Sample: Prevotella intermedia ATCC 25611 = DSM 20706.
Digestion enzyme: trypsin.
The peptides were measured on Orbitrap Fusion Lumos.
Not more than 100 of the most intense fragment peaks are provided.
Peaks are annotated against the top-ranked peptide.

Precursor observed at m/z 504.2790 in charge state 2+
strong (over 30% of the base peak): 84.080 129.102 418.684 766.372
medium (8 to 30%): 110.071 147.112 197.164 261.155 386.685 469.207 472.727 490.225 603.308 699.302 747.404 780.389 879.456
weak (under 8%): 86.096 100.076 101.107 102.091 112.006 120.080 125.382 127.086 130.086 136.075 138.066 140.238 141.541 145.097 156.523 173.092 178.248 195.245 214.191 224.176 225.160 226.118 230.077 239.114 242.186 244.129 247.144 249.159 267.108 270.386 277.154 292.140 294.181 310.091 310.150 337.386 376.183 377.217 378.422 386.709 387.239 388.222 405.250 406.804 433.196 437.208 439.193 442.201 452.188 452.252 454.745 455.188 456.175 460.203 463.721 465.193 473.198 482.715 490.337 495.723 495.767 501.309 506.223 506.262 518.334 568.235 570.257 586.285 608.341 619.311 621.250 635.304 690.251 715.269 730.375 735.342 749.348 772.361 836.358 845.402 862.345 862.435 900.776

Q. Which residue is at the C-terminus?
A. Lysine (K)

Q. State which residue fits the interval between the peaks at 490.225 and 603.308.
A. Between the peaks lies a gap of 113.083, matching leucine or isoleucine (L/I), for which the residue mass is 113.084.

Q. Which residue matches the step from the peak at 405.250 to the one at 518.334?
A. Spacing 113.084 -> leucine or isoleucine (L/I), residue mass 113.084.

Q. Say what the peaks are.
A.
- y1 +K, 147.112
- y2 +N, 261.155
- y3 +D, 376.183
- y4 +N, 490.225
- y5 +I, 603.308
- y6 +Y, 766.372
- y7 +L, 879.456
- b2 +KL, 242.186
- b3 +Y, 405.250
- b4 +I, 518.334
- b6 +ND, 747.404
- y1-18, 129.102
- y1-17, 130.086
- y2-17, 244.129
- y4-17, 473.198
- y5-17, 586.285
- y6-17, 749.348
- y7-17, 862.435
- b2-18, 224.176
- b2-17, 225.160
- b3-18, 387.239
- b3-17, 388.222
- b4-17, 501.309
- b6-17, 730.375
- a1, 101.107
- a2, 214.191
- a4, 490.337
- parent-17^2, 495.767
- int YIND, 506.223
- imm K-17, 84.080
- imm L/I, 86.096
- imm Y, 136.075

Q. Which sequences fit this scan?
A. KLYINDNK (99%)
Probable co-eluting peptide: ATHEEM[Oxidation]FK, charge 2, m/z 504.73; its peaks: b2 173.092, y2 294.181, b3 310.150, b4 439.193, b5 568.235, y4 570.257, y5 699.302, b6 715.269, y6 836.358, b7 862.345